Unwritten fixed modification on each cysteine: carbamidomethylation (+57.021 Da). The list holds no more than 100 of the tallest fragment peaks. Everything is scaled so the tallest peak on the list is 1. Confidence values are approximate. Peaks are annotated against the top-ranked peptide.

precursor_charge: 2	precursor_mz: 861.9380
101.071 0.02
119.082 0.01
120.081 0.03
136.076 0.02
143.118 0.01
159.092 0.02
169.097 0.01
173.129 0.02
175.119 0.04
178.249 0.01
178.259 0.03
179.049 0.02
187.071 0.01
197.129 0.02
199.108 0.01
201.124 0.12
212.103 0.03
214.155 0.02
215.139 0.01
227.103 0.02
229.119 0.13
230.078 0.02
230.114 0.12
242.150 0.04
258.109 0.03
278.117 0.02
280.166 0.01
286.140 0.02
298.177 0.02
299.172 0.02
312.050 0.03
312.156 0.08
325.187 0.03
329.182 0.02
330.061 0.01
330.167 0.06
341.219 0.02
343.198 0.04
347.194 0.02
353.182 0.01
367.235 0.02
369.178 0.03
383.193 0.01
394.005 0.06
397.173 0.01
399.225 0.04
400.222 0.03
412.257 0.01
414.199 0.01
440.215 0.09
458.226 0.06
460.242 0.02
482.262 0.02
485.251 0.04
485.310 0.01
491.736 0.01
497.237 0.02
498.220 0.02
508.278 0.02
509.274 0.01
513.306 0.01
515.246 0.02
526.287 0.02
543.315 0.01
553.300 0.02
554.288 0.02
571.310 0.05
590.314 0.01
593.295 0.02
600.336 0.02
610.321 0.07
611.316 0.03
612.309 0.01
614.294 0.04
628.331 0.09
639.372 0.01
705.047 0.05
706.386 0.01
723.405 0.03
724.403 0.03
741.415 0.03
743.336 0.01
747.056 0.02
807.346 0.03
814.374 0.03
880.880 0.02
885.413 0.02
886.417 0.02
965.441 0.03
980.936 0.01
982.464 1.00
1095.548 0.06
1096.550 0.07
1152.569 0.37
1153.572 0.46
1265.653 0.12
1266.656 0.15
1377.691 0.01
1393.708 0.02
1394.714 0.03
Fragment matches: 101.071: immonium Q; 120.081: immonium F; 136.076: immonium Y; 169.097: int(PA); 175.119: y1; 197.129: int(LT-H2O); 201.124: a2; 212.103: int(TQ-H2O); 214.155: int(QL-CO); 215.139: int(LT); 229.119: b2; 230.114: int(TQ); 242.150: int(QL); 299.172: int(QLG); 312.156: b3-H2O; 325.187: int(LTQ-H2O); 330.167: b3; 343.198: int(LTQ); 369.178: int(PAAE); 400.222: int(TQLG); 412.257: int(QLGI); 440.215: b4-H2O; 458.226: b4; 485.251: y3; 491.736: y8++; 498.220: int(PAAEE); 543.315: a5; 553.300: b5-H2O; 554.288: b5-NH3; 571.310: b5; 600.336: a6; 610.321: b6-H2O; 614.294: y4; 628.331: b6; 723.405: b7-H2O; 741.415: b7; 743.336: y5; 814.374: y6; 885.413: y7; 965.441: y8-NH3; 982.464: y8; 1095.548: y9; 1096.550: y9 13C; 1152.569: y10; 1153.572: y10 13C; 1265.653: y11; 1266.656: y11 13C; 1393.708: y12
Best match: DLTQLGIPAAEEYFR - confident, 99%
Mods: none
Calculated monoisotopic mass: 1721.8625 Da
Cleavages seen: 12 of 14
Taxon: Homo sapiens
Measured neutral mass: 1721.861 Da
Termini: one end was not made by the enzyme
Order not shown by the fragments: D1-L2, Y13-F14

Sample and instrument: Sample: Homo sapiens. Recorded for this sample: material: cell lysate affinity pull-down; extract: anti-HA pull-down. The proteins were cleaved with trypsin. Mass spectrometer: Orbitrap Fusion Lumos. Fragmentation method: HCD.